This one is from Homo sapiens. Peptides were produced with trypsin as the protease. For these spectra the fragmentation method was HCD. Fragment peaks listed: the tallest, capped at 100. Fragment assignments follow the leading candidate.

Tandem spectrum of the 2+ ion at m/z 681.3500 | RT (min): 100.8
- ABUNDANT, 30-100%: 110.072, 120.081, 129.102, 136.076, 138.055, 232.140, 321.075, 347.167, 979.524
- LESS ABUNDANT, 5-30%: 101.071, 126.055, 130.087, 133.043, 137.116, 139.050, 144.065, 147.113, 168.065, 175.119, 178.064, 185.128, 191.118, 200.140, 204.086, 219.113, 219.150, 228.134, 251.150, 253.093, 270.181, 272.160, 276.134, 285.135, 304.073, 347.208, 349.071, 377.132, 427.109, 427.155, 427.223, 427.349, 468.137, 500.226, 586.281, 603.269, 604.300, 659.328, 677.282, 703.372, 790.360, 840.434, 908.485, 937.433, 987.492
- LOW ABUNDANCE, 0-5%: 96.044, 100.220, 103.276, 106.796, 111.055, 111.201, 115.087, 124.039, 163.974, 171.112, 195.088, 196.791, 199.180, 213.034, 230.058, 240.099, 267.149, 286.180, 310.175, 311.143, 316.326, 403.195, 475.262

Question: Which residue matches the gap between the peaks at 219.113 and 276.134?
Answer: The observed gap, 57.021, agrees with the residue mass of glycine (G), 57.021.

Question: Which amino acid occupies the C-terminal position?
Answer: R, that is, arginine.

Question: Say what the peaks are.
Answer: 110.07 is imm H | 120.08 is imm F | 175.12 is y1 | 191.12 is a2 | 219.11 is b2 | 228.13 is internal AGV | 232.14 is y2 | 276.13 is b3 | 347.17 is y3 | 475.26 is y4 | 604.30 is y5 | 659.33 is b6 | 703.37 is y6 | 840.43 is y7 | 987.49 is y8

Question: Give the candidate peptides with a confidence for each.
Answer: FAGVFHVEKN(+0.98)GR [almost certain, 99%]